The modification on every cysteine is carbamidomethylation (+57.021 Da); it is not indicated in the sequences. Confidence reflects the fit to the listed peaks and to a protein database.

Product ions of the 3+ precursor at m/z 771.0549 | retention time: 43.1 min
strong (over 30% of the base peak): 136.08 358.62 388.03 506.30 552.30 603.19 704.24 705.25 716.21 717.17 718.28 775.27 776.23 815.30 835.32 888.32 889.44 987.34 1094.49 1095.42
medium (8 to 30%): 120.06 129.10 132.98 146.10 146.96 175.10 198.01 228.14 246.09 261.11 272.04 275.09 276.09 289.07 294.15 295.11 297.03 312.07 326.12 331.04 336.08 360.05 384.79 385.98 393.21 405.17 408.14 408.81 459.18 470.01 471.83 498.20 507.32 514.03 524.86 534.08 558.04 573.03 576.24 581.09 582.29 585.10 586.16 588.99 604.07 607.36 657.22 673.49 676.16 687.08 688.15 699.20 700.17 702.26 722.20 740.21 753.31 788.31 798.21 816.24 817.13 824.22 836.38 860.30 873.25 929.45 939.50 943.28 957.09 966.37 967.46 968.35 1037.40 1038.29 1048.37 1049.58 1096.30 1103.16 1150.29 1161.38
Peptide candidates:
  NCLPLDFMGLYVLAGLETER [0.99]
Mods: only the fixed ones | Error: +1.7 ppm | Explained intensity: 28% | Bond coverage: 11 of 19 | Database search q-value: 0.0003 | From protein: Precocious dissociation of sisters 5, isoform A (pds5, A1Z8S6) | Protein positions: 956-975 | Neutral mass: 2310.143 Da | Stretches of unproven order: N1-L3, P4-F7, M8-G9, G15-L16, T18-E19
Identified fragments:
704.24 y6
775.27 y7
136.08 Y immonium
388.03 b3
888.32 y8
705.25 y6 isotope
987.34 y9
776.23 y7 isotope
405.17 y3
1048.37 b9
120.06 F immonium
1161.38 b10
534.08 y4
576.24 y10^2+
581.09 b10^2+ or b5-NH3
175.10 y1
360.05 a3
860.30 b7

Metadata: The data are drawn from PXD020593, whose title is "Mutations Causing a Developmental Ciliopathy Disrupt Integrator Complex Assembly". The study covers Drosophila melanogaster and Homo sapiens. The study identifies INTS13 germline variants in families with an oral-facial-digital ciliopathy and tests how they affect Integrator complex assembly. These runs are affinity pull-downs from nuclear extracts of S2 cells expressing tagged wild-type INTS13, the two patient-derived INTS13 variants, or INTS15, compared with control pull-downs, to identify co-purifying Integrator subunits. Recorded for this sample: strain: S2. Digestion enzyme: trypsin. Acquired on Orbitrap Fusion. Low-resolution MS/MS; allow 0.5 m/z on fragment masses.